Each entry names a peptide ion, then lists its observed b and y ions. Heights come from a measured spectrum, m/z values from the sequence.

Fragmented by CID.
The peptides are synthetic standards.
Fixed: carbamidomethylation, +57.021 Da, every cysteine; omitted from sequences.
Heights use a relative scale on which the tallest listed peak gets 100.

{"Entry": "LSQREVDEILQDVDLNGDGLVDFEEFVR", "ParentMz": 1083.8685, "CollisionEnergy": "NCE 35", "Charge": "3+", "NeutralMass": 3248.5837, "peaks": [[329.182,1,"b3"],[340.174,1,"y5^2"],[357.201,1,"b6^2"],[421.256,7,"y3"],[471.222,3,"y7^2"],[479.235,2,"b8^2"],[485.283,3,"b4"],[535.777,4,"b9^2"],[550.298,16,"y4"],[592.320,4,"b10^2"],[605.809,1,"y10^2"],[614.326,5,"b5"],[656.349,8,"b11^2"],[663.322,2,"y11^2"],[679.341,20,"y5"],[691.833,2,"y12^2"],[713.394,21,"b6"],[748.854,6,"y13^2"],[763.396,12,"b13^2"],[805.396,16,"y14^2"],[820.910,18,"b14^2"],[826.409,29,"y6"],[828.421,26,"b7"],[862.910,7,"y15^2"],[877.452,15,"b15^2"],[912.444,7,"y16^2"],[934.473,13,"b16^2"],[941.436,100,"y7"],[957.464,22,"b8"],[962.984,6,"b17^2"],[969.958,8,"y17^2"],[1020.498,28,"b18^2"],[1033.987,16,"y18^2"],[1040.505,86,"y8"],[1049.008,13,"b19^2"],[1070.548,47,"b9"],[1090.529,2,"y19^2"],[1105.550,14,"b20^2"],[1147.071,20,"y20^2"],[1153.589,19,"y9"],[1155.085,19,"b21^2"],[1183.632,40,"b10"],[1210.610,42,"y10"],[1211.592,28,"y21^2"],[1212.598,27,"b22^2"],[1269.106,4,"y22^2"],[1286.132,6,"b23^2"],[1311.690,23,"b11"],[1318.640,3,"y23^2"],[1325.637,18,"y11"],[1350.654,15,"b24^2"],[1382.659,26,"y12"],[1383.161,32,"y24^2"],[1415.175,5,"b25^2"],[1426.717,15,"b12"],[1488.709,2,"b26^2"],[1496.702,18,"y13"],[1525.241,3,"y26^2"],[1525.786,19,"b13"],[1609.786,5,"y14"],[1640.813,13,"b14"],[1724.813,12,"y15"],[1753.897,8,"b15"],[1823.881,1,"y16"],[1867.940,1,"b16"],[1938.908,2,"y17"]]}

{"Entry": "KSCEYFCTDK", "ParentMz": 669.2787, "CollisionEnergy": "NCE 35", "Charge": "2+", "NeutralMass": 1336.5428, "peaks": [[216.134,2,"b2"],[262.140,8,"y2"],[363.187,11,"y3"],[376.165,2,"b3"],[488.189,4,"b7^2"],[505.208,8,"b4"],[523.218,21,"y4"],[561.715,4,"y8^2"],[596.226,2,"b9^2"],[605.231,7,"y9^2"],[815.339,15,"b6"],[833.350,34,"y6"],[962.392,18,"y7"],[975.370,9,"b7"],[1076.418,8,"b8"],[1122.423,33,"y8"],[1191.445,37,"b9"],[1209.455,100,"y9"]]}

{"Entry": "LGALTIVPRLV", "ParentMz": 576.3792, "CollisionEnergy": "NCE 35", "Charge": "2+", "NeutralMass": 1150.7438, "peaks": [[171.113,2,"b2"],[231.170,1,"y2"],[242.150,13,"b3"],[355.234,11,"b4"],[387.271,4,"y3"],[399.266,3,"y7^2"],[455.808,5,"y8^2"],[456.282,27,"b5"],[461.298,7,"b9^2"],[484.324,100,"y4"],[491.326,5,"y9^2"],[517.840,84,"b10^2"],[519.837,23,"y10^2"],[569.366,4,"b6"],[583.393,72,"y5"],[668.434,26,"b7"],[696.477,65,"y6"],[765.487,4,"b8"],[797.524,64,"y7"],[910.608,8,"y8"],[921.588,4,"b9"],[981.646,2,"y9"],[1034.672,2,"b10"],[1038.667,8,"y10"]]}

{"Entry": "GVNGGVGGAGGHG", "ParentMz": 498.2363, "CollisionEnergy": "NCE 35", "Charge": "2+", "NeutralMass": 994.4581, "peaks": [[157.097,4,"b2"],[213.098,2,"y2"],[270.120,2,"y3"],[271.140,6,"b3"],[327.141,14,"y4"],[328.162,19,"b4"],[385.183,6,"b5"],[398.178,6,"y5"],[420.191,68,"y11^2"],[455.200,26,"y6"],[460.720,25,"b12^2"],[469.726,3,"y12^2"],[484.251,33,"b6"],[512.221,100,"y7"],[541.273,7,"b7"],[598.294,2,"b8"],[611.290,20,"y8"],[668.311,19,"y9"],[669.331,12,"b9"],[725.333,30,"y10"],[726.353,12,"b10"],[839.375,23,"y11"]]}

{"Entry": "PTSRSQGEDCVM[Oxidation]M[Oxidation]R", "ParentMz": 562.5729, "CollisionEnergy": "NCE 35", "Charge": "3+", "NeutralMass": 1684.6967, "peaks": [[175.119,7,"y1"],[199.108,3,"b2"],[322.154,7,"y2"],[329.169,10,"b6^2"],[364.648,10,"y5^2"],[422.201,31,"b8^2"],[442.241,7,"b4"],[469.190,38,"y3"],[479.715,45,"b9^2"],[515.194,7,"y8^2"],[529.273,14,"b5"],[568.258,7,"y4"],[609.264,10,"b11^2"],[657.331,10,"b6"],[714.353,7,"b7"],[728.289,28,"y5"],[744.305,100,"y12^2"],[756.300,7,"b13^2"],[794.829,86,"y13^2"],[843.316,34,"y6"],[958.422,7,"b9"]]}

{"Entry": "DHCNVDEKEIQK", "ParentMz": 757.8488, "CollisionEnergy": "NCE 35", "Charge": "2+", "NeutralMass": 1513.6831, "peaks": [[253.093,8,"b2"],[275.171,3,"y2"],[388.255,5,"y3"],[413.124,4,"b3"],[499.703,3,"b8^2"],[517.298,5,"y4"],[527.167,2,"b4"],[564.225,2,"b9^2"],[620.767,3,"b10^2"],[626.235,12,"b5"],[631.806,13,"y10^2"],[645.393,7,"y5"],[684.796,9,"b11^2"],[700.335,100,"y11^2"],[741.262,29,"b6"],[774.436,12,"y6"],[870.305,8,"b7"],[889.463,13,"y7"],[988.531,5,"y8"],[998.400,3,"b8"],[1102.574,9,"y9"],[1127.442,3,"b9"],[1240.526,9,"b10"],[1262.604,12,"y10"],[1368.585,3,"b11"]]}